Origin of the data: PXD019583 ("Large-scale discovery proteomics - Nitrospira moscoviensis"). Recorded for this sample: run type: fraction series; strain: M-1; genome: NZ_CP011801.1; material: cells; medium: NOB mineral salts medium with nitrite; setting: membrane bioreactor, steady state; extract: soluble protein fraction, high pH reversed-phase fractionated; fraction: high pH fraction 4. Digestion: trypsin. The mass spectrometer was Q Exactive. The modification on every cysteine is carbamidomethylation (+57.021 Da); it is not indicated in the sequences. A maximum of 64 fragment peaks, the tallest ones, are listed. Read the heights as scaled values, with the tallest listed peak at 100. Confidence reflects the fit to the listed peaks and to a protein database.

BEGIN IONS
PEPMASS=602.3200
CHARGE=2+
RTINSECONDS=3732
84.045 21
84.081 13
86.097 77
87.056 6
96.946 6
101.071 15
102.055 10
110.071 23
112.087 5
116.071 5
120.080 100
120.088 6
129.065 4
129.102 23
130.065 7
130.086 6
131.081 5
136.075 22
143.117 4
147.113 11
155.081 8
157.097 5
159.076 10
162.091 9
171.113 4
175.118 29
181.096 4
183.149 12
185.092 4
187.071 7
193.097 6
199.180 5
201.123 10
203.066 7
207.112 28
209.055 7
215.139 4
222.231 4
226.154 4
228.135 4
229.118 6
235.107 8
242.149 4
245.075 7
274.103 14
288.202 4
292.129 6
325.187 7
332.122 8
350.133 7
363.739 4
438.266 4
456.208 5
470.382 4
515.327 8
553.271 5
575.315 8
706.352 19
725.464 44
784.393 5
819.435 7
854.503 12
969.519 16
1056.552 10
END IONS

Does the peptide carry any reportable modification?
The answer is no.

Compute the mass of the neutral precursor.
That works out to 1202.625 Da: (m/z − 1.00728) × 2.

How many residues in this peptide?
Residue count: 10.

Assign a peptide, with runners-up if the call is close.
FSDEPINLIR, 99%

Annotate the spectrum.
175.118,y1
288.202,y2
515.327,y4
725.464,y6
854.503,y7
969.519,y8
1056.552,y9
235.107,b2
350.133,b3
332.122,b3-H2O
207.112,a2
203.066,internal-SD
228.135,internal-IN
245.075,internal-DE
325.187,internal-PIN
438.266,internal-PINL
84.045,E-H2O immonium
86.097,L/I immonium
87.056,N immonium
102.055,E immonium
112.087,R-NH3 immonium
120.080,F immonium
Looks chimeric with: SADLLMASIER, charge 2, m/z 603.31; its peaks: b2 159.076, b3 274.103, y5 575.315, y6 706.352, y7 819.435